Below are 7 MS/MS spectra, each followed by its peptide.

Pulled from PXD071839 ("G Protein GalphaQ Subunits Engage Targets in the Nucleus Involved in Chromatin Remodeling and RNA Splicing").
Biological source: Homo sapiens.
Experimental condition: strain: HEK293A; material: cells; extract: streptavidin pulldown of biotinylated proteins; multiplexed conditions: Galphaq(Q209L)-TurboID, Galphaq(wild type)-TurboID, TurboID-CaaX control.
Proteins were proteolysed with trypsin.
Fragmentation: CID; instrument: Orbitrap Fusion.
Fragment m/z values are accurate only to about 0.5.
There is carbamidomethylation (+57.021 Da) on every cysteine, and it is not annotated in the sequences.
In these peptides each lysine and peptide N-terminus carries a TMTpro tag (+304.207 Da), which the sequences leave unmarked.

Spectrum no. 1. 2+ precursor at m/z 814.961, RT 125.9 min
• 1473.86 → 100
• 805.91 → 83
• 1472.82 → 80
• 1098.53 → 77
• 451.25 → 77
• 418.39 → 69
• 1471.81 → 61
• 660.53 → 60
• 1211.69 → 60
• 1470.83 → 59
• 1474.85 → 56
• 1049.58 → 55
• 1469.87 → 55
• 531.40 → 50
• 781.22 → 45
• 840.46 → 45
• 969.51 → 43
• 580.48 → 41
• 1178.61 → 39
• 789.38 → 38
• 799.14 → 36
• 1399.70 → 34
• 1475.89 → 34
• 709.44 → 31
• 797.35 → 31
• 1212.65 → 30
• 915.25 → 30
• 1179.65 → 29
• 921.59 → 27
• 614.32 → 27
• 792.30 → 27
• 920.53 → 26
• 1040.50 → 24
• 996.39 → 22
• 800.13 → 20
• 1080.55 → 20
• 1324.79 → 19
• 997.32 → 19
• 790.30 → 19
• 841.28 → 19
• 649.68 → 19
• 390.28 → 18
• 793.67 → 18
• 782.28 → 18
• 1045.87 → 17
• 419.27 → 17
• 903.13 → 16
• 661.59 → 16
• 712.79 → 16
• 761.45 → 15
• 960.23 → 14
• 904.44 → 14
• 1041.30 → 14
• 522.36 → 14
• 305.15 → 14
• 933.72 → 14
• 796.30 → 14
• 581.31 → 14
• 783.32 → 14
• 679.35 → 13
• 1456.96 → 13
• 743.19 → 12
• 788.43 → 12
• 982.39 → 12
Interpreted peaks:
m/z 451.25: y1+ +K
m/z 580.48: y2+ +E
m/z 709.44: y3+ +E
m/z 840.46: y4+ +M
m/z 969.51: y5+ +E
m/z 1098.53: y6+ +E
m/z 1211.69: y7+ +I
m/z 418.39: b1+ +L
m/z 531.40: b2+ +I
m/z 660.53: b3+ +E
m/z 789.38: b4+ +E
m/z 920.53: b5+ +M
m/z 1049.58: b6+ +E
m/z 1178.61: b7+ +E
m/z 1080.55: y6-H2O+
m/z 390.28: a1+
m/z 761.45: a4+
m/z 805.91: precursor-H2O++
m/z 419.27: b1+ iso1
m/z 581.31: y2+ iso1
m/z 661.59: b3+ iso1
m/z 790.30: b4+ iso1
m/z 841.28: y4+ iso1
m/z 1179.65: b7+ iso1
m/z 1212.65: y7+ iso1
Best match: LIEEMEEK
Confidence: 99%
Measured neutral mass: 1627.907 Da

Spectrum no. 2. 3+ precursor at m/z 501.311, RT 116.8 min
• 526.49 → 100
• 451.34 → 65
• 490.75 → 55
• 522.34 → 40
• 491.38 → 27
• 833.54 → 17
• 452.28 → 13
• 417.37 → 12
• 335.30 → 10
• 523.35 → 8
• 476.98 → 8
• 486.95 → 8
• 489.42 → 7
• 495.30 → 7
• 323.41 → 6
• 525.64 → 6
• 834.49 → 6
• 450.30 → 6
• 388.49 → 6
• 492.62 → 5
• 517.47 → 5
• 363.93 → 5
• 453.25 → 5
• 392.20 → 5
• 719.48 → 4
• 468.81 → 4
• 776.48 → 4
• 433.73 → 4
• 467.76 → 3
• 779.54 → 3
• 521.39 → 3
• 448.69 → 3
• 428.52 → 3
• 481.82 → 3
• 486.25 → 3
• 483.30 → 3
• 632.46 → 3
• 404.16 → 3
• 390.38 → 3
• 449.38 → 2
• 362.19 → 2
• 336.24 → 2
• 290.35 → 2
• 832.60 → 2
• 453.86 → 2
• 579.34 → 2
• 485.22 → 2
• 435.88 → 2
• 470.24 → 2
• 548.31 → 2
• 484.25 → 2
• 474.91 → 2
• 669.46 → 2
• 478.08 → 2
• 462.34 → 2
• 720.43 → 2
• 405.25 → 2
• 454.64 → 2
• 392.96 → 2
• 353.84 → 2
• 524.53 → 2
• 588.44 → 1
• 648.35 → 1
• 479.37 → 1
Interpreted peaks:
m/z 451.34: y1+ +K
m/z 522.34: y2+ +A
m/z 335.30: y3++ +F
m/z 363.93: y4++ +G
m/z 404.16: b1+ +V
m/z 719.48: b4+ +TTL
m/z 776.48: b5+ +G
m/z 833.54: b6+ +G
m/z 417.37: b6++
m/z 490.75: b7++ +F
m/z 526.49: b8++ +A
m/z 452.28: y1+ iso1
m/z 523.35: y2+ iso1
m/z 720.43: b4+ iso1
m/z 834.49: b6+ iso1
Best match: VTTLGGFAK
Confidence: 99%
Measured neutral mass: 1500.911 Da

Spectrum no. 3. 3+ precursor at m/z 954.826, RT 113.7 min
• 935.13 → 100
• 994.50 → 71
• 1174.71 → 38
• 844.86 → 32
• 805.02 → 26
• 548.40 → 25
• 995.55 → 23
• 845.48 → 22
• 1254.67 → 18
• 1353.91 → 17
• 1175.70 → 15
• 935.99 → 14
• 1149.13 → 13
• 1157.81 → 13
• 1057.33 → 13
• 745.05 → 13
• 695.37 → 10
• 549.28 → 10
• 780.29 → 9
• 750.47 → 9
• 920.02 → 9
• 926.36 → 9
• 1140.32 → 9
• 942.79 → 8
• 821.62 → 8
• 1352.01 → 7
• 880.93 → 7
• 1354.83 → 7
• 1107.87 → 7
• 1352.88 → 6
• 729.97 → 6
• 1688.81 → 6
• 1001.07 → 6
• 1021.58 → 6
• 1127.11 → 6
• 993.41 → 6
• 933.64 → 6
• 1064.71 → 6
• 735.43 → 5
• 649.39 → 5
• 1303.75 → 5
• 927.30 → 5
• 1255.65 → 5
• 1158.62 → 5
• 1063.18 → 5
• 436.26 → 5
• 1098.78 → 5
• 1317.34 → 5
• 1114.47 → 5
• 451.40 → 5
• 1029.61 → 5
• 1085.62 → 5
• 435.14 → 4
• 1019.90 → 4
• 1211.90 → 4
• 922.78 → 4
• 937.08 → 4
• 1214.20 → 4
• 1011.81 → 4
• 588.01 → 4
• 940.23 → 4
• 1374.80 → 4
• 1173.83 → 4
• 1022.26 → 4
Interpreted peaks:
m/z 451.40: y1+ +K
m/z 548.40: y2+ +P
m/z 649.39: y3+ +T
m/z 750.47: y4+ +T
m/z 821.62: y5+ +A
m/z 1174.71: y8+ +PQQ
m/z 588.01: y8++
m/z 1303.75: y9+ +E
m/z 1374.80: y10+ +A
m/z 805.02: y12++ +PH
m/z 935.13: y14++ +PY
m/z 1064.71: y17++ +GSD
m/z 1157.81: y18++ +W
m/z 1214.20: y19++ +L
m/z 436.26: b1+ +M
m/z 735.43: b3+ +LW
m/z 994.50: b6+ +GSD
m/z 1254.67: b8+ +PY
m/z 745.05: b10++ +PH
m/z 780.29: b11++ +A
m/z 1688.81: b12+ +E
m/z 844.86: b12++
m/z 1021.58: b15++ +PQQ
m/z 1057.33: b16++ +A
m/z 995.55: b6+ iso1
m/z 1175.70: y8+ iso1
m/z 1255.65: b8+ iso1
Best match: MLWGSDPYPHAEPQQATTPK
Confidence: 99%
Measured neutral mass: 2861.456 Da

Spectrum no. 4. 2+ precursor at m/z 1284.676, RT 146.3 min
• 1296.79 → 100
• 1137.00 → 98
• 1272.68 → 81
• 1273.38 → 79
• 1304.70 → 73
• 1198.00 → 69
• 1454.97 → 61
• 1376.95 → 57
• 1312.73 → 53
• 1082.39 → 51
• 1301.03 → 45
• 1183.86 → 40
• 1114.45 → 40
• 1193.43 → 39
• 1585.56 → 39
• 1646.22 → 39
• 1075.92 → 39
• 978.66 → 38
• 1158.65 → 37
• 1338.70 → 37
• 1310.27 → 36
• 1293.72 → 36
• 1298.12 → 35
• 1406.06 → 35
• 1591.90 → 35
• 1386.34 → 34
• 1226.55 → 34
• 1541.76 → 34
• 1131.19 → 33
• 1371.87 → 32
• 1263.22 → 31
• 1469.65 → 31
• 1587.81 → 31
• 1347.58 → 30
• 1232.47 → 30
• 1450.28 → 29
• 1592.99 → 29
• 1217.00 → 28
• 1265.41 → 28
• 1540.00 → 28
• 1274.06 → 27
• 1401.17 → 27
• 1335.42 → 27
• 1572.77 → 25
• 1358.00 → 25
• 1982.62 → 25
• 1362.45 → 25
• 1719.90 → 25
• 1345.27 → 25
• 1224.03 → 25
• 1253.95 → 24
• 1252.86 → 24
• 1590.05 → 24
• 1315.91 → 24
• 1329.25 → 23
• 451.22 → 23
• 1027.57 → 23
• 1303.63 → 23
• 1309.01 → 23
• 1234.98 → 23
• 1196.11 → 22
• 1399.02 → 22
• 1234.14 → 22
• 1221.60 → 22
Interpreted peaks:
m/z 451.22: y1+ +K
m/z 1027.57: y7+
m/z 1376.95: y10+ +FDS
m/z 1591.90: y12+ +SQ
m/z 1454.97: b10+
m/z 1541.76: b11+ +S
m/z 1592.99: y12+ iso1
Best match: LLAEMDSQFDSTTGFLGK
Confidence: 90%
Measured neutral mass: 2567.337 Da

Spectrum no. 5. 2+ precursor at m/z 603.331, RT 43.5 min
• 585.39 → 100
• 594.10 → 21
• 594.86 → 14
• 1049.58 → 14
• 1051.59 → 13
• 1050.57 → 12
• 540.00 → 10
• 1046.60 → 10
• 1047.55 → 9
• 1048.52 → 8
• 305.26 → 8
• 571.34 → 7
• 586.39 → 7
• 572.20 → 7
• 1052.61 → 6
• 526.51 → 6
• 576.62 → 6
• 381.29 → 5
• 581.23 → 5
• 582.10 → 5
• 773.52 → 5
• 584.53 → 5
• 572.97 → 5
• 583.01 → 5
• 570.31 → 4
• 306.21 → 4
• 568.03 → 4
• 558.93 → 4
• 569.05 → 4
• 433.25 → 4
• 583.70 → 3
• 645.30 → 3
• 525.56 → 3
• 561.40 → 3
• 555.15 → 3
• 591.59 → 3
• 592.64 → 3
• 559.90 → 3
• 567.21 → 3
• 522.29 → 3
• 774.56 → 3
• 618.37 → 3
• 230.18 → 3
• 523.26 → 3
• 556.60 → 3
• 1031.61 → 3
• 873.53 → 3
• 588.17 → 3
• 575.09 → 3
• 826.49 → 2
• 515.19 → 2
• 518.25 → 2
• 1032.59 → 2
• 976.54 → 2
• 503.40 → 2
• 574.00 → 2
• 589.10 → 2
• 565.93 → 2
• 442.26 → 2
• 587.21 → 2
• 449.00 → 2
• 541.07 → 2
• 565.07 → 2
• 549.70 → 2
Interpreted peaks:
m/z 588.17: y6+
m/z 645.30: y7+ +G
m/z 773.52: y8+ +Q
m/z 433.25: b1+ +Q
m/z 561.40: b2+ +Q
m/z 618.37: b3+ +G
m/z 873.53: b6+ +PGT
m/z 1031.61: b8+ +GT
m/z 570.31: y6-H2O+
m/z 571.34: y6-NH3+
m/z 594.10: precursor-H2O++
m/z 774.56: y8+ iso1
Best match: QQGPGTGTR
Confidence: 90%
Measured neutral mass: 1204.647 Da

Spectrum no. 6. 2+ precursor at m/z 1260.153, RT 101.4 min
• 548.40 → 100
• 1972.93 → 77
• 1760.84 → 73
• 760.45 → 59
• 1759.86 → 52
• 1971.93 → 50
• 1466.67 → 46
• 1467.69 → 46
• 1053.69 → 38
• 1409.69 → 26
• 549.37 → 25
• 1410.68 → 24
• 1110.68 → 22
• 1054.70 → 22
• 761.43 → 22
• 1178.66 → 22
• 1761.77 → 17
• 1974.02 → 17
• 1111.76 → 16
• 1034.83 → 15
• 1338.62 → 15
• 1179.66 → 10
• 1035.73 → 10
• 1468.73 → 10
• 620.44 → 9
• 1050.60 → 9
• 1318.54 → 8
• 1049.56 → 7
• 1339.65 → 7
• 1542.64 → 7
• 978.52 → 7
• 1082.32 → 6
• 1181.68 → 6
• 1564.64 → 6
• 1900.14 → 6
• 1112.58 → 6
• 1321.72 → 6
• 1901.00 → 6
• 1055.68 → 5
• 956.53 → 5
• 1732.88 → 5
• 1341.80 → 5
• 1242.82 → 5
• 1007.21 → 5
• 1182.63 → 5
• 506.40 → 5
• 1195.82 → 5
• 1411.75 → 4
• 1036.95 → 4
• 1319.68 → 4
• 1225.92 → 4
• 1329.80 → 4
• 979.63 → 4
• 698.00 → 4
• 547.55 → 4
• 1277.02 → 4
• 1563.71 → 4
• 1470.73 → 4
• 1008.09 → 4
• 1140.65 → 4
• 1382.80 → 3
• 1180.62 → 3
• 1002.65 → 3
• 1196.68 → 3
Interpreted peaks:
m/z 548.40: y2+ +PK
m/z 760.45: y4+ +PD
m/z 956.53: y6+ +PV
m/z 1053.69: y7+ +P
m/z 1110.68: y8+ +G
m/z 1181.68: y9+ +A
m/z 1341.80: y10+ +C
m/z 1470.73: y11+ +E
m/z 620.44: b3+ +VTD
m/z 978.52: b6+ +TQE
m/z 1049.56: b7+ +A
m/z 1178.66: b8+ +E
m/z 1338.62: b9+ +C
m/z 1409.69: b10+ +A
m/z 1466.67: b11+ +G
m/z 1563.71: b12+ +P
m/z 1759.86: b14+ +PV
m/z 1971.93: b16+ +PD
m/z 1321.72: b9-NH3+
m/z 549.37: y2+ iso1
m/z 761.43: y4+ iso1
m/z 979.63: b6+ iso1
m/z 1054.70: y7+ iso1
m/z 1111.76: y8+ iso1
m/z 1179.66: b8+ iso1
m/z 1182.63: y9+ iso1
m/z 1339.65: b9+ iso1
m/z 1410.68: b10+ iso1
m/z 1467.69: b11+ iso1
Best match: VTDTQEAECAGPPVPDPK
Confidence: 99%
Measured neutral mass: 2518.291 Da

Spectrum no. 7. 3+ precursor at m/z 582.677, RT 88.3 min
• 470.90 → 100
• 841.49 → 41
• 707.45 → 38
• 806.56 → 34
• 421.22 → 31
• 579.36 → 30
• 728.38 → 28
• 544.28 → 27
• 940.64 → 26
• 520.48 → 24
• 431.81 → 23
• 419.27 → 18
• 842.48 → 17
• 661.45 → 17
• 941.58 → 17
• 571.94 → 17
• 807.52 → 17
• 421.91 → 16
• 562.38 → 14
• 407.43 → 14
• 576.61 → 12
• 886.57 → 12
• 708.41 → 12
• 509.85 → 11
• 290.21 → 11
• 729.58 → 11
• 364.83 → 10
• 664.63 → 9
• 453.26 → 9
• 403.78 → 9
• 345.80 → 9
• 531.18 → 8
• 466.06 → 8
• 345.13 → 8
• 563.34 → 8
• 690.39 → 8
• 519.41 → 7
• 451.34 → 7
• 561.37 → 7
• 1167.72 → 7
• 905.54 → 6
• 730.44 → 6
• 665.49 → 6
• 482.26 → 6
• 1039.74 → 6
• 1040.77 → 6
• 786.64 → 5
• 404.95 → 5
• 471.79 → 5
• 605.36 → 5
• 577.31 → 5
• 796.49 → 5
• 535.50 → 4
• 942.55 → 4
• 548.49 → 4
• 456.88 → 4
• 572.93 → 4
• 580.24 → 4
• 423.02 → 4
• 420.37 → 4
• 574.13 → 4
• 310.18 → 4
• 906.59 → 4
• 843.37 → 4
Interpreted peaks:
m/z 482.26: y4+
m/z 579.36: y5+ +P
m/z 290.21: y5++
m/z 707.45: y6+ +Q
m/z 806.56: y7+ +V
m/z 403.78: y7++
m/z 905.54: y8+ +V
m/z 453.26: y8++
m/z 509.85: y9++ +I
m/z 664.63: y12++ +PPD
m/z 419.27: b1+ +N
m/z 728.38: b4+ +PPD
m/z 364.83: b4++
m/z 841.49: b5+ +I
m/z 421.22: b5++
m/z 940.64: b6+ +V
m/z 470.90: b6++
m/z 1039.74: b7+ +V
m/z 520.48: b7++
m/z 1167.72: b8+ +Q
m/z 661.45: b10++ +PG
m/z 786.64: b12++ +HI
m/z 561.37: y5-H2O+
m/z 562.38: y5-NH3+
m/z 690.39: y6-NH3+
m/z 420.37: b1+ iso1
m/z 580.24: y5+ iso1
m/z 708.41: y6+ iso1
m/z 807.52: y7+ iso1
m/z 842.48: b5+ iso1
m/z 906.59: y8+ iso1
m/z 941.58: b6+ iso1
Best match: NPPDIVVQPGHIR
Confidence: 99%
Measured neutral mass: 1745.009 Da